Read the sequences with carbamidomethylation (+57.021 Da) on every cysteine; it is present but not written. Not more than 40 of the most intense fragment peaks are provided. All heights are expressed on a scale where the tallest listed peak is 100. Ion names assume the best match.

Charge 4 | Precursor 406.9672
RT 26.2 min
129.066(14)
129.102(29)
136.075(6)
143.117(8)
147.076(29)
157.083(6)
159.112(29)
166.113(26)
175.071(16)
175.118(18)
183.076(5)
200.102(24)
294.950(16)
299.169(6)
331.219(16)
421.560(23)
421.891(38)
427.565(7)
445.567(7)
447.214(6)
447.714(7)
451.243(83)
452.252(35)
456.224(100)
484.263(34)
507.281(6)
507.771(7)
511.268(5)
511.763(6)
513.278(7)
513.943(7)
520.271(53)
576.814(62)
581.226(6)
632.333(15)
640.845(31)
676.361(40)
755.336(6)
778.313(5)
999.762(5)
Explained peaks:
y1: 175.12
y2: 331.22
y2++: 166.11
y8++: 456.22
y9++: 520.27
y10++: 576.81
y11++: 640.85
y11+++: 427.57
y12++: 676.36
y12+++: 451.24
y13+++: 484.26
y14+++: 513.28
b2: 175.07
y8-H2O++: 447.21
y8-NH3++: 447.71
y9-H2O++: 511.27
y9-NH3++: 511.76
y11-NH3++: 632.33
a2: 147.08
AQ internal: 200.10
VAQ internal: 299.17
PSSGHD internal: 581.23
Proposed peptide: SSVAQIKPSSGHDRR (near certain)
PTMs: none; Species: Homo sapiens; Precursor neutral mass: 1623.840 Da; Residues whose order the peaks leave open: P8-D13

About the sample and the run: The biological source of the sample is Homo sapiens. Digestion enzyme: trypsin. Precursors were fragmented using HCD.